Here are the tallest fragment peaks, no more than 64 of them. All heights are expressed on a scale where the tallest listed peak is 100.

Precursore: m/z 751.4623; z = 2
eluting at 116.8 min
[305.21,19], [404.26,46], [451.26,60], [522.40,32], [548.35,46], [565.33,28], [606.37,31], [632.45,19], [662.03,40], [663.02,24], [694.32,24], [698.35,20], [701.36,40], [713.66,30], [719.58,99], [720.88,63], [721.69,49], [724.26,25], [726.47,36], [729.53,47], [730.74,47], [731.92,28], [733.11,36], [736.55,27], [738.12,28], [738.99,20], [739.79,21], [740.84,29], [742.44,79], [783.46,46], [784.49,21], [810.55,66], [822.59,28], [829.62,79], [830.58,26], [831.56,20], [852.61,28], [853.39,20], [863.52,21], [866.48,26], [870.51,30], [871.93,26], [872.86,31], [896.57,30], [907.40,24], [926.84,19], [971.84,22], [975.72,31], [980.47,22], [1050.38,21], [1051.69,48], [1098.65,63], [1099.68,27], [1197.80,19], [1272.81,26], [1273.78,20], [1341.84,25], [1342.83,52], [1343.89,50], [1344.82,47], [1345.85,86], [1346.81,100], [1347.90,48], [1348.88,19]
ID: [+304.2071]-VTTLGGFAK[+304.2071] (secure)
Matched intensity: 26% | Backbone bonds with an ion: 6 of 8 | From protein: AT-rich interactive domain-containing protein 2 (ARID2, Q68CP9) | Species: Homo sapiens | Measured neutral mass: 1500.910 Da | Order taken from the database: G6-F7
Fragment matches: b4 (719.58) | parent-H2O^2 (742.44) | y8 (1098.65) | y1 (451.26) | b8 (1051.69) | b1 (404.26) | y5 (783.46) | y4 (726.47) | y2 (522.40) | b3 (606.37) | y6 (896.57) | y8 iso1 (1099.68) | y5 iso1 (784.49)

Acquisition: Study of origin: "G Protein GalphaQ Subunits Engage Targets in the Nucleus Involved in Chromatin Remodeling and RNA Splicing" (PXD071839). Species: Homo sapiens. Biotin labeling (500 µM, 1 h), streptavidin pulldown, on-bead trypsin digestion, TMT10plex labeling, high-pH reversed-phase fractionation into 8 fractions; nano-LC C18 on Orbitrap Fusion with multinotch SPS-MS3; Proteome Discoverer 2.4. Sample conditions: strain: HEK293A; material: cells; extract: streptavidin pulldown of biotinylated proteins; multiplexed conditions: Galphaq(Q209L)-TurboID, Galphaq(wild type)-TurboID, TurboID-CaaX control. Digest: trypsin. Data were collected with CID fragmentation on Orbitrap Fusion. Low-resolution MS/MS; allow 0.5 m/z on fragment masses.